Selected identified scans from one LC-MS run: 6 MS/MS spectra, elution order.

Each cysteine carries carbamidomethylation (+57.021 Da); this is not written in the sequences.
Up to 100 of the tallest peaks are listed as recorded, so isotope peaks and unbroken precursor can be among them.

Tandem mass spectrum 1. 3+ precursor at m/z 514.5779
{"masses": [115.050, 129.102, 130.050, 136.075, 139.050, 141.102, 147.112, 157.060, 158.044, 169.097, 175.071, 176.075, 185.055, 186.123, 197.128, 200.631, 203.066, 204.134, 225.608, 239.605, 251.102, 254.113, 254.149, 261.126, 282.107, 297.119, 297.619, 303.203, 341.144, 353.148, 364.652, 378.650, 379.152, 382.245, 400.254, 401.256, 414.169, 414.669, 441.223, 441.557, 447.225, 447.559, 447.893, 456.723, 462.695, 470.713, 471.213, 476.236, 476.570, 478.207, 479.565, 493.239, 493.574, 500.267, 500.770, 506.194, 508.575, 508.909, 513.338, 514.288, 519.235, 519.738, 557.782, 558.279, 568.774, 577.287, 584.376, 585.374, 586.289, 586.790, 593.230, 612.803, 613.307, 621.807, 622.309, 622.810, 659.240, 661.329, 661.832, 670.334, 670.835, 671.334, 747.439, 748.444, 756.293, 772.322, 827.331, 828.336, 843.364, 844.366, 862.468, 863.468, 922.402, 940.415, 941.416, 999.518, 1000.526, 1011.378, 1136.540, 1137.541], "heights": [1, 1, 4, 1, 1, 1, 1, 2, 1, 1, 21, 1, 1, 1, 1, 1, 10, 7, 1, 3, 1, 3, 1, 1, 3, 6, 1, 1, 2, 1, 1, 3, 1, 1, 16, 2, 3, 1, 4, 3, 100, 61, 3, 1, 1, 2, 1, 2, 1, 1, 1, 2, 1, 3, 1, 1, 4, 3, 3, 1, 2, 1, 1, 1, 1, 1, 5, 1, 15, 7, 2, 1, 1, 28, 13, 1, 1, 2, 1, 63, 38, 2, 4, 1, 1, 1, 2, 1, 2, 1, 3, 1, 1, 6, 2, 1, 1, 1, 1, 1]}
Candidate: DSPAGDHDYALPVGK
ID confidence: high
Next best: none found
Mods: none
Matched peaks: 129.102 = y(1)-H2O | 136.075 = imm. Y | 141.102 = int(PA-CO) | 147.112 = y(1) | 169.097 = int(PA) | 175.071 = a(2) | 176.075 = a(2) iso1 | 185.055 = b(2)-H2O | 186.123 = y(2)-H2O | 197.128 = int(PV) | 200.631 = y(4)++ | 203.066 = b(2) | 204.134 = y(2) | 254.149 = int(PVG) | 282.107 = b(3)-H2O | 303.203 = y(3) | 341.144 = int(PAGD) | 353.148 = b(4)-H2O | 382.245 = y(4)-H2O | 400.254 = y(4) | 401.256 = y(4) iso1 | 447.225 = y(13)+++ | 447.559 = y(13)+++ iso1 | 447.893 = y(13)+++ iso2 | 476.236 = y(14)+++ | 476.570 = y(14)+++ iso1 | 478.207 = int(PAGDH) | 500.267 = y(9)++ | 500.770 = y(9)++ iso1 | 506.194 = b(10)-H2O++ | 508.575 = prec-H2O+++ | 508.909 = prec-H2O+++ iso1 | 557.782 = y(10)++ | 558.279 = y(10)++ iso1 | 577.287 = y(11)-H2O++ | 584.376 = y(6) | 585.374 = y(6) iso1 | 586.289 = y(11)++ | 586.790 = y(11)++ iso1 | 593.230 = int(PAGDHD) | 612.803 = y(12)-H2O++ | 613.307 = y(12)-H2O++ iso1 | 621.807 = y(12)++ | 622.309 = y(12)++ iso1 | 622.810 = y(12)++ iso2 | 661.329 = y(13)-H2O++ | 661.832 = y(13)-H2O++ iso1 | 670.334 = y(13)++ | 670.835 = y(13)++ iso1 | 671.334 = y(13)++ iso2 | 747.439 = y(7) | 748.444 = y(7) iso1 | 862.468 = y(8) | 863.468 = y(8) iso1 | 999.518 = y(9) | 1000.526 = y(9) iso1 | 1011.378 = b(10)-H2O

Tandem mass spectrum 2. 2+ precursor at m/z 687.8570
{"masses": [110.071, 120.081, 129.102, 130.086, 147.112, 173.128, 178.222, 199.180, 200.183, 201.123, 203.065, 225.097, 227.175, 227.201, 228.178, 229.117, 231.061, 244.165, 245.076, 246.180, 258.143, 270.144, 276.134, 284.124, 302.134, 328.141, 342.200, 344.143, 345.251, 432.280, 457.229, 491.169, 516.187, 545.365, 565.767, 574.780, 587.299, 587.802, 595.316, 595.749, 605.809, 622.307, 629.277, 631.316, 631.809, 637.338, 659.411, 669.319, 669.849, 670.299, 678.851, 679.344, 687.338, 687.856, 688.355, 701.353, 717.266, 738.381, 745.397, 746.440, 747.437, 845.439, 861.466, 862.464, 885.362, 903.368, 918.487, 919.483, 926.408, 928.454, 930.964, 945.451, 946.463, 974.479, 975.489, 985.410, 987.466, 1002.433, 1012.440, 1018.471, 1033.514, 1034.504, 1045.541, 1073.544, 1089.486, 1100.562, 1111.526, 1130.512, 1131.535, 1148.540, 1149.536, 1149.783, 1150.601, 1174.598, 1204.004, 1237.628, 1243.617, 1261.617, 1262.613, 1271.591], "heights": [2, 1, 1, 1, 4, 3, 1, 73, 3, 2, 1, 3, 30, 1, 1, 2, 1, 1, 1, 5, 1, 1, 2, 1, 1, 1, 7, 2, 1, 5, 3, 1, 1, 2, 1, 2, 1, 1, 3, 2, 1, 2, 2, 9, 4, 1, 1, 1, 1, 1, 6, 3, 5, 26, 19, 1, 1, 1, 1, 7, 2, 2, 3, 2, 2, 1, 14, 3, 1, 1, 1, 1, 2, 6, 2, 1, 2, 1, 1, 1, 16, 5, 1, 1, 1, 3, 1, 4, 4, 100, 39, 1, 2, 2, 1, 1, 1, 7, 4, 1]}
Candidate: IIDDGDSNLSVVK
ID confidence: high
Next best: none found
Mods: none
Matched peaks: 129.102 = y(1)-H2O | 130.086 = y(1)-NH3 | 147.112 = y(1) | 173.128 = int(LS-CO) | 199.180 = a(2) | 200.183 = a(2) iso1 | 201.123 = int(LS) | 203.065 = int(DS) | 227.175 = b(2) | 228.178 = b(2) iso1 | 229.117 = int(ID) | 231.061 = int(DD) | 246.180 = y(2) | 342.200 = b(3) | 344.143 = int(IDD) | 345.251 = y(3) | 432.280 = y(4) | 457.229 = b(4) | 545.365 = y(5) | 565.767 = y(11)-H2O++ | 622.307 = y(12)-H2O++ | 629.277 = b(6) | 631.316 = y(12)++ | 659.411 = y(6) | 678.851 = prec-H2O++ | 687.856 = prec++ | 688.355 = prec++ iso1 | 746.440 = y(7) | 747.437 = y(7) iso1 | 861.466 = y(8) | 862.464 = y(8) iso1 | 918.487 = y(9) | 919.483 = y(9) iso1 | 926.408 = b(9)-NH3 | 1033.514 = y(10) | 1111.526 = b(11)-H2O | 1148.540 = y(11) | 1149.536 = y(11) iso1 | 1243.617 = y(12)-H2O | 1261.617 = y(12) | 1262.613 = y(12) iso1

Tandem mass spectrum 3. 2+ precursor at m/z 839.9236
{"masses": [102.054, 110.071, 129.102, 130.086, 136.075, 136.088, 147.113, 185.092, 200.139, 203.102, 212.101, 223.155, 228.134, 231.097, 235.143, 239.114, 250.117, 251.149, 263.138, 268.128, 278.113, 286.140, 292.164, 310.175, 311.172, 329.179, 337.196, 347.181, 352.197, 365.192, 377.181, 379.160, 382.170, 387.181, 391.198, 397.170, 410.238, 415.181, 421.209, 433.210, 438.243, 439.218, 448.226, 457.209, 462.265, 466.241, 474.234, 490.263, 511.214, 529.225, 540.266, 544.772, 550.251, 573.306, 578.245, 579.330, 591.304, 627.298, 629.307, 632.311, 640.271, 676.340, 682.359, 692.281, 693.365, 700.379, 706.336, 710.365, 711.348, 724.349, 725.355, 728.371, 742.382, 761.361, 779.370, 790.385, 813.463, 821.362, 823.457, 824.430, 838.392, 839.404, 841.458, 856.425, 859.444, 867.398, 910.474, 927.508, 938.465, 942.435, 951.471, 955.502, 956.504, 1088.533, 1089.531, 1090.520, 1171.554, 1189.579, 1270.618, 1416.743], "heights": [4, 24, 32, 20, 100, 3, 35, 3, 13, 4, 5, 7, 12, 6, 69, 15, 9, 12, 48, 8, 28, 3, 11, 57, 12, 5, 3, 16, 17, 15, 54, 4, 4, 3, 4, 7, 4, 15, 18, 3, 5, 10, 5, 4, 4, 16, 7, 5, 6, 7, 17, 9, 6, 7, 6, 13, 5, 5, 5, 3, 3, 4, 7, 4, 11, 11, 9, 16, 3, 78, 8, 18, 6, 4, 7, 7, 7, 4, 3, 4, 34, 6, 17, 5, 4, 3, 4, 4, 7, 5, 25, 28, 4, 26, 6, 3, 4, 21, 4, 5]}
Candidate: VYNLTHLNPSTEYK
ID confidence: high
Next best: none found
Mods: none
Matched peaks: 102.054 = imm. E | 110.071 = imm. H | 129.102 = y(1)-H2O | 130.086 = y(1)-NH3 | 136.075 = imm. Y | 147.113 = y(1) | 185.092 = int(PS) | 200.139 = int(NL-CO) | 203.102 = int(TE-CO) | 212.101 = int(NP) | 223.155 = int(HL-CO) | 228.134 = int(NL) | 231.097 = int(TE) | 235.143 = a(2) | 239.114 = int(TH) | 250.117 = int(YN-CO) | 251.149 = int(HL) | 263.138 = b(2) | 268.128 = int(PST-H2O) | 278.113 = int(YN) | 286.140 = int(PST) | 292.164 = y(2)-H2O | 310.175 = y(2) | 311.172 = int(NLT-H2O) | 329.179 = int(NLT) | 352.197 = int(LTH) | 365.192 = int(HLN) | 377.181 = b(3) | 391.198 = int(YNL) | 415.181 = int(PSTE) | 421.209 = y(3)-H2O | 439.218 = y(3) | 466.241 = int(NLTH) | 490.263 = b(4) | 540.266 = y(4) | 544.772 = y(9)++ | 573.306 = b(5)-H2O | 578.245 = int(PSTEY) | 591.304 = b(5) | 627.298 = y(5) | 676.340 = b(12)-H2O++ | 700.379 = a(6) | 706.336 = y(6)-H2O | 710.365 = b(6)-H2O | 711.348 = b(6)-NH3 | 724.349 = y(6) | 725.355 = y(6) iso1 | 728.371 = b(6) | 790.385 = y(13)++ | 821.362 = y(7)-NH3 | 824.430 = b(7)-NH3 | 927.508 = a(8) | 938.465 = b(8)-NH3 | 951.471 = y(8) | 955.502 = b(8) | 956.504 = b(8) iso1 | 1088.533 = y(9) | 1089.531 = y(9) iso1 | 1171.554 = y(10)-H2O | 1189.579 = y(10)

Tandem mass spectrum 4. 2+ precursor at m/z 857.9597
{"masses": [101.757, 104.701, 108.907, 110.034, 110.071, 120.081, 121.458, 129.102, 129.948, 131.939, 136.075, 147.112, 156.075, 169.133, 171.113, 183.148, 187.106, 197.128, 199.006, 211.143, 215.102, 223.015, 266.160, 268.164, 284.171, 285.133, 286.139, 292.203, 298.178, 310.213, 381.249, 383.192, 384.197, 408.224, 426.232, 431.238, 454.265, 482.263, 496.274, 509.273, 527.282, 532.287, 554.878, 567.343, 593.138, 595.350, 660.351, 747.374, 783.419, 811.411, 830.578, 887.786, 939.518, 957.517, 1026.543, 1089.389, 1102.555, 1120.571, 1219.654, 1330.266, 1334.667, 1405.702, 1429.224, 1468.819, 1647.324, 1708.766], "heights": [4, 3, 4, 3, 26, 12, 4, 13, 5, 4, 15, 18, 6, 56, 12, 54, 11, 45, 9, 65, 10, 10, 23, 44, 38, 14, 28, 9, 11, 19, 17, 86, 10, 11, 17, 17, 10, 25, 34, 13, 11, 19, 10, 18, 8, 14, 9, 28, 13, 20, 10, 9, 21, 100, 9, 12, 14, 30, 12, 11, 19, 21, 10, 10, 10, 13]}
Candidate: LPVADVYPLSQTFHK
ID confidence: high
Next best: none found
Mods: none
Matched peaks: 110.071 = imm. H | 120.081 = imm. F | 129.102 = y(1)-H2O | 136.075 = imm. Y | 147.112 = y(1) | 169.133 = int(PV-CO) | 171.113 = int(VA) | 183.148 = a(2) | 187.106 = int(DV-CO) | 197.128 = int(PV) | 211.143 = b(2) | 215.102 = int(DV) | 266.160 = y(2)-H2O | 268.164 = int(PVA) | 284.171 = y(2) | 285.133 = int(FH) | 286.139 = int(VAD) | 292.203 = b(3)-H2O | 298.178 = int(PLS) | 310.213 = b(3) | 381.249 = b(4) | 383.192 = int(PVAD) | 384.197 = int(PVAD) iso1 | 426.232 = int(PLSQ) | 431.238 = y(3) | 482.263 = int(PVADV) | 496.274 = b(5) | 527.282 = int(PLSQT) | 532.287 = y(4) | 595.350 = b(6) | 660.351 = y(5) | 747.374 = y(6) | 939.518 = y(8)-H2O | 957.517 = y(8) | 1102.555 = y(9)-H2O | 1120.571 = y(9) | 1219.654 = y(10) | 1334.667 = y(11) | 1405.702 = y(12)

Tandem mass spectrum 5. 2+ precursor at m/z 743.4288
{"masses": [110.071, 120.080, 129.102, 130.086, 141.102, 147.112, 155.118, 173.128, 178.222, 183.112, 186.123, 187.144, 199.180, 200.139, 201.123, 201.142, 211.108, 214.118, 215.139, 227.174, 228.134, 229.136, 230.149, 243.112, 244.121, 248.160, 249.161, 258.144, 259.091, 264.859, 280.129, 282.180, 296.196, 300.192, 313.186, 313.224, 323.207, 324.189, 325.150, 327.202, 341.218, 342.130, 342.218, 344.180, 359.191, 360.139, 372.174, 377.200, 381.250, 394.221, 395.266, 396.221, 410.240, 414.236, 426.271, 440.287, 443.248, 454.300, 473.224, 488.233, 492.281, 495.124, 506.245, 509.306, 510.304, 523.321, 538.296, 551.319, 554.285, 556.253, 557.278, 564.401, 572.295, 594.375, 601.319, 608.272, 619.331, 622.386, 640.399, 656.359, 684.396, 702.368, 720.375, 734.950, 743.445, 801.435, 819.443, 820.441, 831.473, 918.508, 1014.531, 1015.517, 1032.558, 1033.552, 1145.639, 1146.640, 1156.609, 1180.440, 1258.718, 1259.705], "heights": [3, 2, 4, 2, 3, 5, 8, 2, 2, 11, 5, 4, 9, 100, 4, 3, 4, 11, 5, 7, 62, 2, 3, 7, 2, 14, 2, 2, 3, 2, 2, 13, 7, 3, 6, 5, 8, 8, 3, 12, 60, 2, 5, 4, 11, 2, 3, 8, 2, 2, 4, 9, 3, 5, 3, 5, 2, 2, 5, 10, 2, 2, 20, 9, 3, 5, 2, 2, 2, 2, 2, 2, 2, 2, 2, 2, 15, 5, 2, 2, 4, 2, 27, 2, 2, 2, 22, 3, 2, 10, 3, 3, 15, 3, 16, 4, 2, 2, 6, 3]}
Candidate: NLLLNVVTIEETK
ID confidence: high
Next best: none found
Mods: none
Matched peaks: 129.102 = y(1)-H2O | 130.086 = y(1)-NH3 | 147.112 = y(1) | 173.128 = int(VT-CO) | 183.112 = int(VT-H2O) | 186.123 = int(NV-CO) | 187.144 = int(TI-CO) | 199.180 = int(LL-CO) | 200.139 = a(2) | 201.123 = int(VT) | 201.142 = a(2) iso1 | 211.108 = b(2)-NH3 | 214.118 = int(NV) | 215.139 = int(TI) | 227.174 = int(LL) | 228.134 = b(2) | 229.136 = b(2) iso1 | 230.149 = y(2)-H2O | 248.160 = y(2) | 249.161 = y(2) iso1 | 259.091 = int(EE) | 282.180 = int(VVT-H2O) | 300.192 = int(VVT) | 313.186 = int(NVV) | 313.224 = a(3) | 323.207 = b(3)-H2O | 324.189 = b(3)-NH3 | 327.202 = int(LNV) | 341.218 = b(3) | 342.130 = int(EET-H2O) | 342.218 = b(3) iso1 | 344.180 = int(TIE) | 359.191 = y(3)-H2O | 360.139 = int(EET) | 372.174 = int(IEE) | 377.200 = y(3) | 414.236 = int(NVVT) | 426.271 = int(LNVV) | 440.287 = int(LLNV) | 443.248 = int(VTIE) | 454.300 = b(4) | 473.224 = int(TIEE) | 488.233 = y(4)-H2O | 506.245 = y(4) | 551.319 = b(5)-NH3 | 601.319 = y(5)-H2O | 619.331 = y(5) | 702.368 = y(6)-H2O | 720.375 = y(6) | 801.435 = y(7)-H2O | 819.443 = y(7) | 820.441 = y(7) iso1 | 918.508 = y(8) | 1032.558 = y(9) | 1145.639 = y(10) | 1146.640 = y(10) iso1 | 1258.718 = y(11)

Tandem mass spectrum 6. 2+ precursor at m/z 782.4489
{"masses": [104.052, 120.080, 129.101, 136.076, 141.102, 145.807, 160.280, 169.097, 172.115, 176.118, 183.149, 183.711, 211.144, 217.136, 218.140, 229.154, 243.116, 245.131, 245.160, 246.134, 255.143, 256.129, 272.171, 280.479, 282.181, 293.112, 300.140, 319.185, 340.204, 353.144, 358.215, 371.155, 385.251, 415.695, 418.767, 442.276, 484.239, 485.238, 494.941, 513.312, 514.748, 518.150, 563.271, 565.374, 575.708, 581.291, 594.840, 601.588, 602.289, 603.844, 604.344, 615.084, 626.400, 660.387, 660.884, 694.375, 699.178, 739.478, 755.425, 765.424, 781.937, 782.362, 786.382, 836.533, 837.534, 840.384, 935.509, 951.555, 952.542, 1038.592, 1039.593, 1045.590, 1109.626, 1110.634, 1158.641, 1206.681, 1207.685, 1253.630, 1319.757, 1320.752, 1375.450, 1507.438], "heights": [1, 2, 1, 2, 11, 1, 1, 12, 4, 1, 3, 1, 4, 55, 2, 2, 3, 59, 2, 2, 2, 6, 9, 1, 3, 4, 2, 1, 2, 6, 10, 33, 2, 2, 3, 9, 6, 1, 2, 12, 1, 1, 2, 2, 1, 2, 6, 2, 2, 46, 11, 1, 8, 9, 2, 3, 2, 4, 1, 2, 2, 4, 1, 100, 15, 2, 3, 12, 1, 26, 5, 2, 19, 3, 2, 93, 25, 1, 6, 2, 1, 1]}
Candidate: MLLPASDPLLAGLPR
ID confidence: high
Next best: none found
Mods: none
Matched peaks: 104.052 = imm. M | 141.102 = int(PA-CO) | 169.097 = int(PA) | 183.149 = int(LP-CO) | 211.144 = int(LP) | 217.136 = a(2) | 218.140 = a(2) iso1 | 245.131 = b(2) | 246.134 = b(2) iso1 | 255.143 = y(2)-NH3 | 256.129 = int(PAS) | 272.171 = y(2) | 282.181 = int(LPA) | 340.204 = b(3)-H2O | 358.215 = b(3) | 371.155 = int(PASD) | 385.251 = y(3) | 418.767 = y(8)++ | 442.276 = y(4) | 513.312 = y(5) | 581.291 = int(PASDPL) | 594.840 = y(12)-H2O++ | 603.844 = y(12)++ | 604.344 = y(12)++ iso1 | 626.400 = y(6) | 660.387 = y(13)++ | 660.884 = y(13)++ iso1 | 739.478 = y(7) | 836.533 = y(8) | 837.534 = y(8) iso1 | 951.555 = y(9) | 1038.592 = y(10) | 1039.593 = y(10) iso1 | 1109.626 = y(11) | 1110.634 = y(11) iso1 | 1206.681 = y(12) | 1207.685 = y(12) iso1 | 1319.757 = y(13) | 1320.752 = y(13) iso1

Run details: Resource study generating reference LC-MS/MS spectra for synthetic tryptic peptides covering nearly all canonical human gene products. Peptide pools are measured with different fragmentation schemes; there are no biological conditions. Conditions of this sample: run type: standard. For these spectra the fragmentation method was HCD. No biological sample was used; the peptides were synthesised.